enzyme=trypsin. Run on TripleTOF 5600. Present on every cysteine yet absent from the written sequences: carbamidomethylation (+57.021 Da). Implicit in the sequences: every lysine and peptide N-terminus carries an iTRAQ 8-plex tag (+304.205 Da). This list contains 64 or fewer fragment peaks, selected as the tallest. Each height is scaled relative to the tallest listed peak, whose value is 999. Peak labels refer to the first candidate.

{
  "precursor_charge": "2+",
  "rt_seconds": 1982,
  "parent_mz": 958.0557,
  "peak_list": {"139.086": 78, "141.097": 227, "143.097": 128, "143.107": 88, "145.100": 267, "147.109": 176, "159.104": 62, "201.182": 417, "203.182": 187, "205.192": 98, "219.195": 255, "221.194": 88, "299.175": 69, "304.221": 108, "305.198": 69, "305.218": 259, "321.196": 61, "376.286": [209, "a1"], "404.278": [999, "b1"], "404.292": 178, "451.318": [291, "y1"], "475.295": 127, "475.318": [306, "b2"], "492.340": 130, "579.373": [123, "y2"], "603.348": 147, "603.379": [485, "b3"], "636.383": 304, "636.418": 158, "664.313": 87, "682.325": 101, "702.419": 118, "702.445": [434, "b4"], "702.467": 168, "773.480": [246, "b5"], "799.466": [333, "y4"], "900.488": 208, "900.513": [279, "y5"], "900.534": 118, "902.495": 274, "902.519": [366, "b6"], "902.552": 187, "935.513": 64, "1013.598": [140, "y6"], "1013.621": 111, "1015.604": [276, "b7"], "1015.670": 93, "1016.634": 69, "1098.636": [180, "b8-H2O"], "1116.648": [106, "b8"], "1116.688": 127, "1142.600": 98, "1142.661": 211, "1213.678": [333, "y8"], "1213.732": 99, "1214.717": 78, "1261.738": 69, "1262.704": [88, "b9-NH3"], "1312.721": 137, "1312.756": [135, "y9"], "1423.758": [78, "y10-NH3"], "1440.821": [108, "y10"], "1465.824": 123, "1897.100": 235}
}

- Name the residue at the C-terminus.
  K, that is, lysine.

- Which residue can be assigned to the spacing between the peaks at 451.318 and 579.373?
  A difference of 128.055 is observed; it matches glutamine (Q), residue mass 128.059.

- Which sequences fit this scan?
  VAQVAEITYGQK (very strong)

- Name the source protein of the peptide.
  Erlin-2 (Erlin2, Q8BFZ9), residues 221 to 232.

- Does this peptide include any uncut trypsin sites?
  None.

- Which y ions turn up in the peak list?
  y1, y2, y4, y5, y6, y8, y9 and y10.

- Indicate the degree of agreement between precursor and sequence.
  The calculated m/z comes out at 958.0591, for an error of -3.5 ppm.